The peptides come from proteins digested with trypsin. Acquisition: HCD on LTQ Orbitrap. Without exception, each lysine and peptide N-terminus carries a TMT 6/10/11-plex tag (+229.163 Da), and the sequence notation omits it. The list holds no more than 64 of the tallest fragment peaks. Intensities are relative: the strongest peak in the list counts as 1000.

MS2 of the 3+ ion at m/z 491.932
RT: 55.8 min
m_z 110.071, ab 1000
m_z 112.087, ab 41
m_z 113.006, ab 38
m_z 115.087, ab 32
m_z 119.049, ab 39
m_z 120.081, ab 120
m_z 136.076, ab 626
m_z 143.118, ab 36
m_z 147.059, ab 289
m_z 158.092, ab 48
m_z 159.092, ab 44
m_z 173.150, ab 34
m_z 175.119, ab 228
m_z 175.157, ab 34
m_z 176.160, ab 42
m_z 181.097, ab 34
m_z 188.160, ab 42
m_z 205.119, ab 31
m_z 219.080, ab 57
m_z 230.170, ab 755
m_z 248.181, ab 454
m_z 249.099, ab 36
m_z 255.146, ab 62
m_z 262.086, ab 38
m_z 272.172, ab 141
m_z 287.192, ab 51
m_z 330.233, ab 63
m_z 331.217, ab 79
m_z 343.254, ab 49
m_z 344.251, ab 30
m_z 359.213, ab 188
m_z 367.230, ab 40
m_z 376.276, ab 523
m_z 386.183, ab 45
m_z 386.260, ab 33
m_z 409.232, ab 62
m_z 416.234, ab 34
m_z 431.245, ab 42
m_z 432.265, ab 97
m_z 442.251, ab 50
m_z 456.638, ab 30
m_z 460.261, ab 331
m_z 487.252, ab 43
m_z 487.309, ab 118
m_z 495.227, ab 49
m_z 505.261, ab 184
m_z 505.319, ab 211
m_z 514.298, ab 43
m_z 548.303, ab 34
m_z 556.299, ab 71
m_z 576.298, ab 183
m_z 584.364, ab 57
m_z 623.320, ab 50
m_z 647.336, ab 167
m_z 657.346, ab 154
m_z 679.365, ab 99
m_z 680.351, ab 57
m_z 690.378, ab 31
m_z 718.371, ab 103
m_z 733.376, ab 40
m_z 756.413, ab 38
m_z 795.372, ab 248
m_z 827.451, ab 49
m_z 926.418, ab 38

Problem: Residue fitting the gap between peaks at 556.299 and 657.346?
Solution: Difference 101.047, in line with threonine (T) (residue mass 101.048).

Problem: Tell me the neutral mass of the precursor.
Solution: Applying (m/z − 1.00728) × 3 yields 1472.774 Da.

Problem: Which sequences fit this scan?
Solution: {"GW(+31.99)AAAVTFHPR": 0.90}

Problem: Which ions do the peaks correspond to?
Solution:
immonium H	110.071
immonium R-NH3	112.087
immonium F	120.081
y1-NH3	158.092
immonium W	159.092
y1	175.119
y3 2+	205.119
tag ion	230.170
y2-NH3	255.146
y2	272.172
b1	287.192
internal TFH	386.183
y3	409.232
b2-H2O	487.252
b2	505.261
a3	548.303
y4	556.299
b3	576.298
b4	647.336
y5	657.346
a5	690.378
b5	718.371
y6	756.413
y7	827.451